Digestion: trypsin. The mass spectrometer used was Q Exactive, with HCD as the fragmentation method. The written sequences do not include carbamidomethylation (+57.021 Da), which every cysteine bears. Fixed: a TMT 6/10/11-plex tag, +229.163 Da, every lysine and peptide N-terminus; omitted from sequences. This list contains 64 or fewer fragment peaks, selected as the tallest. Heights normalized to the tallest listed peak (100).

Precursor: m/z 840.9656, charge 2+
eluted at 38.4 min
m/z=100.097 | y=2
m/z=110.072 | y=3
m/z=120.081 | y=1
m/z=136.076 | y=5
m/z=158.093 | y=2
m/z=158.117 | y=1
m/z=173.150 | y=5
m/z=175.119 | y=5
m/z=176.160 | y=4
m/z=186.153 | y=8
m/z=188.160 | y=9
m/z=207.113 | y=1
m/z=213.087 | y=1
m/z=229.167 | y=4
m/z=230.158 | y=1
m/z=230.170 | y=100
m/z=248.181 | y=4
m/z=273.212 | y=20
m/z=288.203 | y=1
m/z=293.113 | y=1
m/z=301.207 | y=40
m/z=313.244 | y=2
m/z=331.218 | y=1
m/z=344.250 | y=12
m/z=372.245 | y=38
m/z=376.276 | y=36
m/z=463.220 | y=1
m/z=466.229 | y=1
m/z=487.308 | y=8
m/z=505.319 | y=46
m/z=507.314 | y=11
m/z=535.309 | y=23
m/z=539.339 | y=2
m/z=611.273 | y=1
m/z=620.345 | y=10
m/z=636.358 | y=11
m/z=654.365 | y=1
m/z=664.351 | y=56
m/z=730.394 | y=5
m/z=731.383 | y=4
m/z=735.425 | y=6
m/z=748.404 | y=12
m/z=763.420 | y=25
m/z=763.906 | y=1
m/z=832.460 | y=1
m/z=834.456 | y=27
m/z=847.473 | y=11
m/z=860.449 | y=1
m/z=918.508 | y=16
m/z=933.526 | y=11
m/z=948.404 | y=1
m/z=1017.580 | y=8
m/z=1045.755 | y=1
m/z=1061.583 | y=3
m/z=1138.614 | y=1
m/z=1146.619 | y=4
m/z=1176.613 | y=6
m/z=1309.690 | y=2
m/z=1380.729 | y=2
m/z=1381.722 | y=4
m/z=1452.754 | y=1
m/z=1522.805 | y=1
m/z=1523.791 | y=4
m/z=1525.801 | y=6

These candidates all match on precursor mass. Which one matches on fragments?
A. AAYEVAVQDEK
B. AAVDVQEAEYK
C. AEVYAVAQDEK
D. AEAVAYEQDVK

The peptide is AAYEVAVQDEK (A).

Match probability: 0.99
Interpreted peaks: immonium Y at 136.076, tag ion at 230.170, a1 at 273.212, YE internal at 293.113, b1 at 301.207, a2 at 344.250, b2 at 372.245, y1 at 376.276, AYEV internal at 463.220, y2-18 at 487.308, y2 at 505.319, a3 at 507.314, b3 at 535.309, y3 at 620.345, a4 at 636.358, b4 at 664.351, y4-18 at 730.394, y4-17 at 731.383, a5 at 735.425, y4 at 748.404, b5 at 763.420, b6 at 834.456, y5 at 847.473, y6 at 918.508, b7 at 933.526, y7 at 1017.580, b8 at 1061.583, y8 at 1146.619, b9 at 1176.613, y9 at 1309.690, y10 at 1380.729